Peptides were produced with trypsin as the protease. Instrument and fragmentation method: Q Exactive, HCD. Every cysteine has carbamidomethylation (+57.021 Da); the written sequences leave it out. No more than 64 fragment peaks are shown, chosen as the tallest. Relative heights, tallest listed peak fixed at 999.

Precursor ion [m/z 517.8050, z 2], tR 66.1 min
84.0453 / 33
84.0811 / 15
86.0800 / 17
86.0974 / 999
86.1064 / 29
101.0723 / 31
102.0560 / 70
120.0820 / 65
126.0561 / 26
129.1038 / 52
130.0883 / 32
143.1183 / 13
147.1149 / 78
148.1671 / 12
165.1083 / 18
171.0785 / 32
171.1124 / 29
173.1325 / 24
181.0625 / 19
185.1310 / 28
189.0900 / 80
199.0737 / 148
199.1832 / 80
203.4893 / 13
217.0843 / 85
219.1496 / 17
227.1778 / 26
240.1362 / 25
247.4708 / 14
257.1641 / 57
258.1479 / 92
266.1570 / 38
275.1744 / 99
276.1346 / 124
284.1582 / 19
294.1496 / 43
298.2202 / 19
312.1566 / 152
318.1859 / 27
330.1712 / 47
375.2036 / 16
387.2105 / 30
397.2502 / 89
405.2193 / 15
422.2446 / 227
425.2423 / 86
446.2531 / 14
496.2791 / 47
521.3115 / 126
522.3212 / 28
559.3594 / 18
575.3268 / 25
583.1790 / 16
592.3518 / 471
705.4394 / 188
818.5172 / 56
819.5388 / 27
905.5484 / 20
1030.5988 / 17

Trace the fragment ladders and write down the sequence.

For the precursor at m/z 517.8050 in charge state 2+, the neutral mass is 1033.595 Da.

y series, C-terminal residue first, counted from water plus a proton (19.018):
y1 147.1149: +128.0971 = K
y2 275.1744: +128.0595 = Q
y3 422.2446: +147.0702 = F
y4 521.3115: +99.0669 = V
y5 592.3518: +71.0403 = A
y6 705.4394: +113.0876 = L/I
y7 818.5172: +113.0778 = L/I
y8 905.5484: +87.0312 = S
Interval from the last y ion to the full peptide (MH+): 129.05 = E

Stepping through the b ions from the N-terminus, beginning from a proton (1.007):
b2 217.0843: +216.0770 = a gap (could be D + T, or E + S, in either order)
b3 330.1712: +113.0869 = L/I

Matched to ESLIAVFQK, 1033.581 Da calc. The mass differences alone cannot distinguish L from I.

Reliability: very strong
Marked peaks: 86.0974 L/I immonium, 592.3518 y5, 422.2446 y3, 705.4394 y6, 312.1566 b3-H2O, 199.0737 b2-H2O, 521.3115 y4, 275.1744 y2, 258.1479 y2-NH3, 425.2423 b4-H2O, 217.0843 b2, 189.0900 a2, 199.1832 internal LI-CO, 147.1149 y1, 102.0560 a1, 120.0820 F immonium, 257.1641 y2-H2O, 818.5172 y7, 129.1038 y1-H2O, 330.1712 b3, 496.2791 b5-H2O, 84.0453 E-H2O immonium, 130.0883 y1-NH3, 101.0723 Q immonium, 185.1310 internal IA, 318.1859 internal AVF, 227.1778 internal LI, 575.3268 y5-NH3, 905.5484 y8, 375.2036 internal VFQ, 84.0811 K-NH3 immonium, 405.2193 y3-NH3